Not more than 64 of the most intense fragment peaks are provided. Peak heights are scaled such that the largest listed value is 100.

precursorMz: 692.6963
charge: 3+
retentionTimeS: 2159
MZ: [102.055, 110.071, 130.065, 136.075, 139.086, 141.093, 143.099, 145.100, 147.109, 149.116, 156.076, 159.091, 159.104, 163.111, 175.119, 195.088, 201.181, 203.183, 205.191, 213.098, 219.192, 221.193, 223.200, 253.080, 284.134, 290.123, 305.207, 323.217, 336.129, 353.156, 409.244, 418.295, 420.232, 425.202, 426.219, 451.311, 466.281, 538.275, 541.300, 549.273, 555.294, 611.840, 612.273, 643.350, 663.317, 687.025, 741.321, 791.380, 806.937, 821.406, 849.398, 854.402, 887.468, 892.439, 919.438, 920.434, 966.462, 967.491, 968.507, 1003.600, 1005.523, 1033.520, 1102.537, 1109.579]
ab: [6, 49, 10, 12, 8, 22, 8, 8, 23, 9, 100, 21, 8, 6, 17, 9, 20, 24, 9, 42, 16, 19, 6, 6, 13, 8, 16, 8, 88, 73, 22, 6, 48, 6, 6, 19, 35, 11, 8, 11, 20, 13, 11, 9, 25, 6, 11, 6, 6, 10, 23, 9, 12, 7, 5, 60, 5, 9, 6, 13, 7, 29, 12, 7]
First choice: (+304.21)-LRQDYEILEGEHNR [99%]
Mods: an iTRAQ 8-plex tag on the N-terminus | Explained intensity: 18% | Bonds covered: 8 of 13 | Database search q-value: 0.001 | Protein match: Protein lava lamp (C7M84_006268, A0A423TFB8) | Protein positions: 1845-1858 | Residues whose order the peaks leave open: R2-D4, Y5-E6, G10-E11, H12-N13
Fragment ions: immonium E (102.06) | immonium H (110.07) | immonium Y (136.08) | y1 (175.12) | b4++ (409.24) | b1 (418.30) | y3 (426.22) | b6++ (555.29) | b7++ (611.84) | y5 (612.27) | precursor-NH3+++ (687.03) | y6 (741.32) | y7 (854.40) | y8 (967.49) | b6 (1109.58)

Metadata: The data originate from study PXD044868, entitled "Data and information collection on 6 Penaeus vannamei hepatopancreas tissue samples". The analysed material came from Penaeus vannamei. Conditions of this sample: material: hepatopancreas; treatment: white spot syndrome virus infection; time: 12 h post infection. The digestion used trypsin. For these measurements the instrument was Q Exactive HF.